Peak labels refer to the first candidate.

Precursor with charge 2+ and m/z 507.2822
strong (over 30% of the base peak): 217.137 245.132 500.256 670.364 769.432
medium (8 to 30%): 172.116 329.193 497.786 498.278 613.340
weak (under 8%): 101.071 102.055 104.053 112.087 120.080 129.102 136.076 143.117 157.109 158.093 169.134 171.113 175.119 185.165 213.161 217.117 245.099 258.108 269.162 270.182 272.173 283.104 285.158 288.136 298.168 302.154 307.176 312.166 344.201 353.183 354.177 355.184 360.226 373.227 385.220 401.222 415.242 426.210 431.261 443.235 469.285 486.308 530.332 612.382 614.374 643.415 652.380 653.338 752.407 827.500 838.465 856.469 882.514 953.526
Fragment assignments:
ion	m/z
y8	769.43
y7	670.36
a2	217.14
y5	500.26
b2	245.13
y6	613.34
parent-H2O^2	498.28
y3	329.19
imm(M)	104.05
y1	175.12
y3-NH3	312.17
y9	882.51
y4	443.24
b4	401.22
y6^2	307.18
internal IV-CO	185.17
y8^2	385.22
y1-H2O	157.11
b3	344.20
internal IV	213.16
internal IVG	270.18
internal GL	171.11
internal GL-CO	143.12
imm(R-NH3)	112.09
internal LGN	285.16
y1-NH3	158.09
y8-NH3	752.41
y7-NH3	653.34
a4	373.23
y4-NH3	426.21
Candidate: MIVGLGNPGR
Posterior probability: 0.99
Modifications: none | Calculated monoisotopic mass: 1012.5488 Da | Error: +1.0 ppm | Explained intensity: 82% | Backbone bonds with an ion: 8 of 9 | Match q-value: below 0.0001 | Source protein: Peptidyl-tRNA hydrolase (pth, B2UPQ2) | Location: 7-16

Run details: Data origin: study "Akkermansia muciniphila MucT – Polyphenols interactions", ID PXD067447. The sample derives from Akkermansia muciniphila ATCC BAA-835. Conditions of this sample: strain: MucT (ATCC BAA-835); material: cells; medium: basal medium; treatment: vehicle control; time: 12 h. Proteolysis was carried out with trypsin. Recorded with HCD fragmentation (instrument: Orbitrap Exploris 480).